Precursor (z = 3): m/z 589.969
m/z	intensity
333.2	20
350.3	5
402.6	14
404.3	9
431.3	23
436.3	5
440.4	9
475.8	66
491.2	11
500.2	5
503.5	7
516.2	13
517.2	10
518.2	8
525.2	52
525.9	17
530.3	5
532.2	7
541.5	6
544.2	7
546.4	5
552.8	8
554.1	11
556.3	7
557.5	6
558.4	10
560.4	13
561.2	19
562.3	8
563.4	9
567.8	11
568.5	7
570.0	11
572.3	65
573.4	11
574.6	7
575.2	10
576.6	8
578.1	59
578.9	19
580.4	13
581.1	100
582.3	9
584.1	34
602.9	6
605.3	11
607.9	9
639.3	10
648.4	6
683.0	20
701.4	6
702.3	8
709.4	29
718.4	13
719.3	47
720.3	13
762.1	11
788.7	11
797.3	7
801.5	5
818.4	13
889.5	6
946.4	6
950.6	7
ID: [TMTpro]-NAASSSGAVNNSASAR
Confidence: secure, 99%
Theoretical neutral mass: 1766.8832 Da
Intensity explained: 44%
Source protein: RE74585p (Dmel\CG9775, Q9VN39)
Species: Drosophila melanogaster
Observed mass: 1766.885 Da
Order not fixed by the main ion series: N1-S4
Marked peaks:
m/z 333.2: y3
m/z 404.3: y4
m/z 436.3: y9-H2O 2+
m/z 475.8: b8 2+
m/z 491.2: y5
m/z 516.2: b9-H2O 2+
m/z 525.2: b9 2+
m/z 561.2: b3 or y12 2+
m/z 584.1: precursor-H2O 3+
m/z 605.3: y6
m/z 639.3: b11 2+
m/z 648.4: b4
m/z 683.0: b12 2+
m/z 701.4: y7-H2O
m/z 702.3: y7-NH3
m/z 709.4: b13-H2O 2+
m/z 718.4: b13 2+ or b5-NH3
m/z 719.3: y7
m/z 720.3: y7 isotope
m/z 762.1: b14 2+
m/z 797.3: b15 2+
m/z 818.4: y8
m/z 889.5: y9
m/z 946.4: y10
m/z 950.6: b8

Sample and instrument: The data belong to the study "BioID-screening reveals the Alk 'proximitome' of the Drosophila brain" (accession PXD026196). The analysed material came from Drosophila melanogaster. Experimental condition: material: larval brain; extract: streptavidin pull-down of biotinylated proteins. Proteins were proteolysed with trypsin. The spectra come from Orbitrap Fusion Lumos, and fragmentation was by CID. The fragment scans are low resolution (about ±0.5 m/z).